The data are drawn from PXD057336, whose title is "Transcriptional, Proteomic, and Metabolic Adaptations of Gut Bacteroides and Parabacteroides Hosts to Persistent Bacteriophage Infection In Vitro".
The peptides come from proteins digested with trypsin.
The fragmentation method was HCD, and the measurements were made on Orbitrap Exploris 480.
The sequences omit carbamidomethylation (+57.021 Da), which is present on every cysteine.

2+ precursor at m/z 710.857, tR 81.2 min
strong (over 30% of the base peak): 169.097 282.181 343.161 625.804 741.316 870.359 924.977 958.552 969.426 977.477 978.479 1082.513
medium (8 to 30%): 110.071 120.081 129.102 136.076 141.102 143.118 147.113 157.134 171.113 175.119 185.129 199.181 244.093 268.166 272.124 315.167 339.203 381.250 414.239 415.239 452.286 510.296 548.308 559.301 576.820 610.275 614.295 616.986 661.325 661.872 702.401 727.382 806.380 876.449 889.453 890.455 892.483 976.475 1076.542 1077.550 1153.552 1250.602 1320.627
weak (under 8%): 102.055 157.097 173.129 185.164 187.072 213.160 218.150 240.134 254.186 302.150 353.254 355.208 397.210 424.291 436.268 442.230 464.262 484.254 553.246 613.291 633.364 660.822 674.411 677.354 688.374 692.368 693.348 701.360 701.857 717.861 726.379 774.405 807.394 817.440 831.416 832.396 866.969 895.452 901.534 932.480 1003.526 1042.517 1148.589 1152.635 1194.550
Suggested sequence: VAPAIVEMGCFAR
Estimated probability: 0.99
Mods: only the fixed ones
Intensity explained: 38%
Backbone bonds with an ion: 9 of 12
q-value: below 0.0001
Precursor neutral mass: 1419.699 Da
Identified fragments:
| m/z | ion |
|---|---|
| 102.055 | E immonium |
| 120.081 | F immonium |
| 143.118 | a2 |
| 171.113 | b2 |
| 175.119 | y1 |
| 240.134 | internal-APA |
| 268.166 | b3 |
| 282.181 | internal-PAI |
| 339.203 | b4 |
| 381.250 | internal-PAIV |
| 424.291 | a5 |
| 452.286 | b5 |
| 510.296 | internal-PAIVE |
| 610.275 | y5 |
| 625.804 | y11++ |
| 661.325 | y12++ |
| 701.857 | precursor-H2O++ |
| 741.316 | y6 |
| 870.359 | y7 |
| 969.426 | y8 |
| 1082.513 | y9 |
| 1153.552 | y10 |
| 1250.602 | y11 |
Further peaks fit a co-eluting peptide: VGIGHGNLAAMLLR/2 at m/z 711.41, with b2 157.097, b5 464.262, y8 901.534, y9 958.552, y11 1152.635